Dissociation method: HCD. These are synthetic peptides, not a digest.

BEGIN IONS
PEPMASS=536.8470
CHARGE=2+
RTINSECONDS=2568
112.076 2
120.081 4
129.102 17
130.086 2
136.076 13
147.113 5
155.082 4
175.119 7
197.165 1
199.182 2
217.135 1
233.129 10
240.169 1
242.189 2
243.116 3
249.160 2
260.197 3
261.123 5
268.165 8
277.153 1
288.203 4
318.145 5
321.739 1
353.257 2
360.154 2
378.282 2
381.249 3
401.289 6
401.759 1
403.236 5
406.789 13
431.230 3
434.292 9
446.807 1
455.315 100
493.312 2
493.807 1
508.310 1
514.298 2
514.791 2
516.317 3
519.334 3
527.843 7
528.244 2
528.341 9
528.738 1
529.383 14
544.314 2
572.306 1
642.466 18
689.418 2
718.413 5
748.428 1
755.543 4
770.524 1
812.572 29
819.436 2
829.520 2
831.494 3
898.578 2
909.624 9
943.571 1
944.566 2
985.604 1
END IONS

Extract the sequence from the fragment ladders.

The uncharged mass of the precursor at m/z 536.8470 (2+) is 1071.679 Da.

From the C-terminus, the y series, with water plus one proton (19.018) as its origin:
y1 175.119: +156.101 = R
y2 288.203: +113.084 = L/I
y3 401.289: +113.086 = L/I
y4 529.383: +128.094 = K
y5 642.466: +113.083 = L/I
y7 812.572: +170.106 = possibly A + V, or G + L/I (order not shown)
y8 909.624: +97.052 = P
Interval from the last y ion to the full peptide (MH+): 163.06 = Y

b ions read from the N-terminal end; the starting point is a proton (1.007):
b2 261.123: +260.116 = possibly L/I + M(+15.99), or P + Y (order not shown)
b3 318.145: +57.022 = G
b4 431.230: +113.085 = L/I
b5 544.314: +113.084 = L/I
b(n) 898.578: +354.264 = an unresolved gap
Taking water and the last b ion from MH+ leaves 156.10 = R

The matching peptide is YPGLLKIIR; 1071.680 Da is its calculated mass. Telling L from I takes more than these masses.

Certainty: 99%
Fragment annotation: immonium Y 136.076, int PG 155.082, y1 175.119, a2 233.129, b2-H2O 243.116, b2 261.123, int PGL 268.165, y2 288.203, b3 318.145, y5^2+ 321.739, y6^2+ 378.282, int PGLL 381.249, y3 401.289, a4 403.236, y7^2+ 406.789, b4 431.230, y8-NH3^2+ 446.807, y8^2+ 455.315, a5 516.317, prec-H2O^2+ 527.843, prec-NH3^2+ 528.341, y4 529.383, b5 544.314, y5 642.466, y7 812.572, b8 898.578, y8 909.624